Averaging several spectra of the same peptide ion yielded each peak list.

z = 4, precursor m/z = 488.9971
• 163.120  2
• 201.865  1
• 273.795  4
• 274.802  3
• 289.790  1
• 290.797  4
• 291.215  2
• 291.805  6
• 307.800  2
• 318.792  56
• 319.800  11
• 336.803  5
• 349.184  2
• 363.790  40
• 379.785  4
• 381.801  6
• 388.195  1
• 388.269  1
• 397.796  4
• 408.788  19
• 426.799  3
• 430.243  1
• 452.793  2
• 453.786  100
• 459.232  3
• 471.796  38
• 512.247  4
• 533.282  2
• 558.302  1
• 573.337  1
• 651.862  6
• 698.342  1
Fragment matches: 349.184 -> y3 +SSR; 512.247 -> y4 +Y; 533.282 -> y8(2+); 698.342 -> y11(2+) +TND; 388.195 -> b2 +(itraq4)-EN; 459.232 -> b3 +A; 558.302 -> b4 +V
Hits:
1. (itraq4)-ENAVTNDK(itraq4)GSHYSSR (prob. 90%)
Mods: an iTRAQ 4-plex tag on the N-terminus and an iTRAQ 4-plex tag on K8 | Chemical formula: C75[13C]6H129N25[15N]2O29 | Calculated monoisotopic mass: 1951.9592 Da | Backbone bonds with an ion: 6 of 14

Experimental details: Taxonomy: Plasmodium falciparum. Fragmentation was done with HCD.